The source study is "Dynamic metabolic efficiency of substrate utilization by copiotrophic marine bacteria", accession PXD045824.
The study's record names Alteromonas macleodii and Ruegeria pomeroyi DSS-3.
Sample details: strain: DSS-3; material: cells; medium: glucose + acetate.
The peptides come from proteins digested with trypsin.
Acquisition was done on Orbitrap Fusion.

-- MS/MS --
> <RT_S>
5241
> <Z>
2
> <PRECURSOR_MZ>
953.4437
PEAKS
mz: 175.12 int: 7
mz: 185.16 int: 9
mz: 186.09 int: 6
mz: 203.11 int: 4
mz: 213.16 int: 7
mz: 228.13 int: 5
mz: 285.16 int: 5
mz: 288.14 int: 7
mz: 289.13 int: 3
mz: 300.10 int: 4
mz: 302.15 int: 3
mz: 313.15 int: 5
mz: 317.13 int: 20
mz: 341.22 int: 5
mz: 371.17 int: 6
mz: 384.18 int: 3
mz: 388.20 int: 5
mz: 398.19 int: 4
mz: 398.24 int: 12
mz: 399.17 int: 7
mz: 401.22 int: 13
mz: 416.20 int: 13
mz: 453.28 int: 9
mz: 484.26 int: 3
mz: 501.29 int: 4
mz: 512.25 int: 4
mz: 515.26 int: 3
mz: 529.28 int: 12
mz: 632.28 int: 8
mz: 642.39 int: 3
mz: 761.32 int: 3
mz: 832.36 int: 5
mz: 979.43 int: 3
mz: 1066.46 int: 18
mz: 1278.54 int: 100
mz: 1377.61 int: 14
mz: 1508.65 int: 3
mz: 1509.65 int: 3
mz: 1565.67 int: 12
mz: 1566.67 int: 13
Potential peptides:
1. IVQGMVPDSFAEAC(+57.02)PER (0.99)
Mods: carbamidomethylation on C14
Molecular formula: C81H128N22O27S2
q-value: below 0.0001
Protein's organism: Ruegeria pomeroyi
Stretches of unproven order: I1-V2, P7-D8, A13-C14, P15-E16
Ion assignments: 175.12: y1; 401.22: y3; 632.28: y5; 761.32: y6; 832.36: y7; 979.43: y8; 1066.46: y9; 1278.54: y11; 1377.61: y12; 1508.65: y13; 1565.67: y14; 213.16: b2; 341.22: b3; 398.24: b4; 529.28: b5; 384.18: y3-NH3; 512.25: b5-NH3; 185.16: a2; 501.29: a5; 186.09: QG internal; 228.13: VQ internal; 285.16: VQG internal; 288.14: GMV internal; 317.13: QGM internal; 416.20: VQGM internal; 1509.65: y13+i; 1566.67: y14+i